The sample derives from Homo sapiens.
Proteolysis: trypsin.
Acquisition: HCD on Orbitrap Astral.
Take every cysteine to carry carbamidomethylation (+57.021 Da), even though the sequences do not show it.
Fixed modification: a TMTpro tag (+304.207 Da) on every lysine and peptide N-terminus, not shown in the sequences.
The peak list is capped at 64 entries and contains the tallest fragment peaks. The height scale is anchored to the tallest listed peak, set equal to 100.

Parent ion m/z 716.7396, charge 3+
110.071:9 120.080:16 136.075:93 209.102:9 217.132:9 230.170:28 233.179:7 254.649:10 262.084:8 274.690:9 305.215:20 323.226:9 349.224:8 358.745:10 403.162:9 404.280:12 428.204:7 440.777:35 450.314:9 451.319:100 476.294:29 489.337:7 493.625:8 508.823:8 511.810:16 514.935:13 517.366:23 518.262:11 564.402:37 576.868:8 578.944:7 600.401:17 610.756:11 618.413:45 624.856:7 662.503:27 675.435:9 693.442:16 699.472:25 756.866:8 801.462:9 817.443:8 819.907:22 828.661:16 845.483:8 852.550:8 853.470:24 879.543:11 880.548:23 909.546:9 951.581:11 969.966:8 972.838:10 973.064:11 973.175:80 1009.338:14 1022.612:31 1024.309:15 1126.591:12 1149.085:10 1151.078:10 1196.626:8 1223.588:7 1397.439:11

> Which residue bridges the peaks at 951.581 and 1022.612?
Between the peaks lies a gap of 71.031, matching alanine (A), for which the residue mass is 71.037.

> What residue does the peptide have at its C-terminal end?
It is lysine (K).

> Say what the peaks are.
  451.319 y1
  564.402 y2
  693.442 y3
  853.470 y4
  1126.591 y6
  404.280 b1
  517.366 b2
  618.413 b3
  880.548 b5
  951.581 b6
  1022.612 b7
  675.435 y3-H2O
  600.401 b3-H2O
  699.472 b4-H2O
  852.550 a5
  403.162 internal-CEI
  136.075 imm Y
  305.215 tag ion

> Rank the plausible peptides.
VITVYAALCCEIK
Confidence: 0.99

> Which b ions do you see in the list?
b1, b2, b3, b5, b6 and b7.

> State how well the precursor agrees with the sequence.
Calc. m/z 716.7399, error -0.5 ppm.

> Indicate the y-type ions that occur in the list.
y1, y2, y3, y4 and y6.

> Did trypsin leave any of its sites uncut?
None were missed.